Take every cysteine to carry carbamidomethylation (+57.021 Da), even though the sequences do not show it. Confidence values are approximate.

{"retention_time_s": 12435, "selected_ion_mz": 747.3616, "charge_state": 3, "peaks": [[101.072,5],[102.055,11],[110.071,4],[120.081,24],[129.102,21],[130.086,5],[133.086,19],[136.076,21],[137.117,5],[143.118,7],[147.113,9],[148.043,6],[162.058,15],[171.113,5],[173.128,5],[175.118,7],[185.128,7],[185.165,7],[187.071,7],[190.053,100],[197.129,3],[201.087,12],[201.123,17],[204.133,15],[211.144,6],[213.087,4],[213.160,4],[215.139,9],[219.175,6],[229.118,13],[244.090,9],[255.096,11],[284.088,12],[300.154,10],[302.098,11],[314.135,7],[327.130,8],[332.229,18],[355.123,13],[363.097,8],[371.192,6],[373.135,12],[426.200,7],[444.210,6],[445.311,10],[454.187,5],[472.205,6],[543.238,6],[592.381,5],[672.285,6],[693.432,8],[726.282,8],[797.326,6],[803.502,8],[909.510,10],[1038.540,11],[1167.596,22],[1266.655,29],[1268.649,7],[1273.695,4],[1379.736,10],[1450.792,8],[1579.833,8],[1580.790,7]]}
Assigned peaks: 147.113 (y(1)+ +K), 204.133 (y(2)+ +G), 332.229 (y(3)+ +K), 445.311 (y(4)+ +I), 592.381 (y(5)+ +F), 693.432 (y(6)+ +T), 909.510 (y(8)+ +SE), 1038.540 (y(9)+ +E), 1167.596 (y(10)+ +E), 1266.655 (y(11)+ +V), 1379.736 (y(12)+ +I), 1450.792 (y(13)+ +A), 1579.833 (y(14)+ +E), 190.053 (b(1)+ +[Acetyl]-M[Oxidation]), 129.102 (y(1)-H2O+), 130.086 (y(1)-NH3+), 255.096 (b(2)-CH4SO+), 797.326 (b(8)-CH4SO+), 162.058 (a(1)+), 143.118 (int. AV-CO), 171.113 (int. AV), 185.128 (int. AI), 185.165 (int. IV-CO), 187.071 (int. EG), 201.087 (int. EA), 201.123 (int. VE-CO), 213.160 (int. IV), 229.118 (int. VE), 244.090 (int. GDA), 284.088 (int. EGD-H2O), 300.154 (int. AVE), 302.098 (int. EGD), 371.192 (int. AVEA), 373.135 (int. EGDA), 102.055 (imm. E), 120.081 (imm. F)
Assignment: [Acetyl]-M[Oxidation]EGDAVEAIVEESETFIKGK
Reliability: confident
Error: +2.8 ppm
Intensity explained: 71%
Cleavages seen: 14 of 19
Species: Homo sapiens
Order taken from the database: E2-V6, S13-E14

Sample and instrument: organism=Homo sapiens. Sample conditions: material: breast tumour tissue (FFPE) spiked with super-SILAC mix. Protease: trypsin. The method of fragmentation was HCD.